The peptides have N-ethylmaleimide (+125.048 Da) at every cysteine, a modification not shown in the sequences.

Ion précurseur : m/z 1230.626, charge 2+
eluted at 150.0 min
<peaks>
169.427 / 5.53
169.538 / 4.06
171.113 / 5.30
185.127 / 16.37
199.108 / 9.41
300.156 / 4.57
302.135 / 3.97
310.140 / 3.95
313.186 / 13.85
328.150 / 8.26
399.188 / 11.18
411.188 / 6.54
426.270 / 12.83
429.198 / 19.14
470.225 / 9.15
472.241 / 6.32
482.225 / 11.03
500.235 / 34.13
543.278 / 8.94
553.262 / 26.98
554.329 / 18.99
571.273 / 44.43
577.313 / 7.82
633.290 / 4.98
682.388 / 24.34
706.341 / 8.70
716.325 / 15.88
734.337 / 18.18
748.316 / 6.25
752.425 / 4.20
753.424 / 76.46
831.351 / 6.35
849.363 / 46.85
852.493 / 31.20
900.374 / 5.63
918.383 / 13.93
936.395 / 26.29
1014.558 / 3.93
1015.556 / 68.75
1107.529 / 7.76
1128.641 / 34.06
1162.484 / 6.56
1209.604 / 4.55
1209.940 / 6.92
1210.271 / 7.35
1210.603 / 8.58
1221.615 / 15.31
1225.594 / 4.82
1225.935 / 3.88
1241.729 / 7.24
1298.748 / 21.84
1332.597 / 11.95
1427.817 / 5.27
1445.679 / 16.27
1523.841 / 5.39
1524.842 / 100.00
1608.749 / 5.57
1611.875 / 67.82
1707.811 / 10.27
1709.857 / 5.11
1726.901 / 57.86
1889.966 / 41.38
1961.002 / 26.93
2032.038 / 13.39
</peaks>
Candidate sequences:
#1 TPTEAAYDSPEGLIYVAQQLQR(+10): confident
PTMs: a heavy SILAC label on R22; Explained intensity: 92%; Backbone bonds with an ion: 19 of 21; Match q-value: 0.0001; Protein match: Cystathionine beta-synthase (Cbs, Q9VRD9); Protein's organism: Drosophila melanogaster; Measured neutral mass: 2459.237 Da; Order not fixed by the main ion series: T1-P2, P10-E11
Peak identities: a2 at 171.113; y1 at 185.127; b2 at 199.108; b3 at 300.156; int TEA at 302.135; int PTE-18 at 310.140; y2 at 313.186; int PTE at 328.150; int PTEA at 399.188; b4-18 at 411.188; y3 at 426.270; b4 at 429.198; int PTEAA at 470.225; a5 at 472.241; b5-18 at 482.225; b5 at 500.235; a6 at 543.278; b6-18 at 553.262; y4 at 554.329; b6 at 571.273; int PTEAAY at 633.290; y5 at 682.388; a7 at 706.341; b7-18 at 716.325; b7 at 734.337; y6 at 753.424; b8-18 at 831.351; b8 at 849.363; y7 at 852.493; b9-18 at 918.383; b9 at 936.395; y8 at 1015.556; y9 at 1128.641; b11 at 1162.484; precursor-18(2+) at 1221.615; y10 at 1241.729; y11 at 1298.748; b13 at 1332.597; b14 at 1445.679; y13 at 1524.842; b15 at 1608.749; y14 at 1611.875; b16 at 1707.811; y15 at 1726.901; y16 at 1889.966; y17 at 1961.002; y18 at 2032.038

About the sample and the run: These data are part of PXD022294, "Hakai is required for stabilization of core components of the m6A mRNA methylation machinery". The origin of the sample is Drosophila melanogaster. For digestion, trypsin was used. The mass spectrometer used was Q Exactive Plus, with HCD as the fragmentation method.